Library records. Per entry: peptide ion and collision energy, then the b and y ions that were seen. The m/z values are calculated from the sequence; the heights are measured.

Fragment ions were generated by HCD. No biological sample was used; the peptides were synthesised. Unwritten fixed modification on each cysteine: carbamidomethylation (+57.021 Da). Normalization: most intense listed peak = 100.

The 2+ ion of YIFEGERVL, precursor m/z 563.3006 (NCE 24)
132.102 1 y1
231.170 1 y2
277.155 31 b2
387.271 2 y3
424.223 5 b3
425.227 14 y7++
448.219 2 b7++
481.769 1 y8++
497.753 2 b8++
516.314 2 y4
553.266 3 b4
573.336 22 y5
610.287 1 b5
702.378 18 y6
739.330 1 b6
849.446 100 y7
895.431 2 b7
962.531 4 y8
994.499 2 b8

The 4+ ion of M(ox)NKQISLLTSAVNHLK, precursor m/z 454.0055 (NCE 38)
147.113 100 y1
260.197 28 y2
262.086 12 b2
359.681 10 b6++
384.722 13 y7++
390.181 21 b3
397.256 32 y3
435.246 6 y8++
511.299 34 y4
518.239 39 b4
610.367 26 y5
631.323 6 b5
681.404 33 y6
768.436 39 y7
831.439 8 b7
869.484 32 y8

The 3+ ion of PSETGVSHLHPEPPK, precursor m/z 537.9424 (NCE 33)
147.113 16 y1
171.113 3 y3++
185.092 22 b2
244.166 21 y2
314.135 4 b3
341.218 100 y3
352.690 4 y6++
398.185 8 b8++
415.182 4 b4
521.277 7 y9++
523.257 16 b10++
567.314 26 y5
570.812 3 y10++
599.322 12 y11++
636.304 22 b12++
649.846 21 y12++
684.831 5 b13++
704.373 13 y6
714.367 14 y13++
757.884 41 y14++
817.457 4 y7
954.516 6 y8
1041.548 7 y9
1045.506 7 b10

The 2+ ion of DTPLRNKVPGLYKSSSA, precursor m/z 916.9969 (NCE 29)
177.087 2 y2
217.082 2 b2
351.151 1 y4
479.246 25 y5
583.320 5 b5
596.346 2 b11++
642.309 17 y6
677.878 13 b12++
697.363 3 b6
741.925 46 b13++
755.393 3 y7
785.441 29 b14++
808.960 19 y15++
812.415 2 y8
825.458 16 b7
828.957 23 b15++
859.483 64 y16++
872.473 19 b16++
909.468 92 y9
924.526 100 b8
1008.536 7 y10
1021.579 2 b9
1078.600 3 b10
1191.684 13 b11
1250.674 2 y12
1354.748 8 b12

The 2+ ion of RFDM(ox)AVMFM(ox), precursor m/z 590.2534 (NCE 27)
166.053 46 y1
313.122 20 y2
319.142 6 b5++
368.676 40 b6++
419.204 10 b3
434.196 5 b7++
444.162 28 y3
566.239 8 b4
614.268 4 y5
637.276 28 b5
736.345 100 b6
867.385 27 b7
1014.454 14 b8

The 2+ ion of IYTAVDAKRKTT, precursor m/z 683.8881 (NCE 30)
120.066 1 y1
221.113 2 y2
277.155 47 b2
349.208 5 y3
352.724 1 y6++
378.202 24 b3
410.238 2 y7++
449.239 10 b4
459.772 9 y8++
495.291 23 y9++
505.309 12 y4
545.814 100 y10++
548.308 5 b5
573.835 18 b10++
624.359 23 b11++
627.346 58 y11++
663.335 5 b6
704.441 35 y6
734.372 2 b7
819.468 59 y7
918.537 39 y8
989.574 32 y9
1018.568 4 b9
1090.621 64 y10
1146.663 2 b10
1253.685 5 y11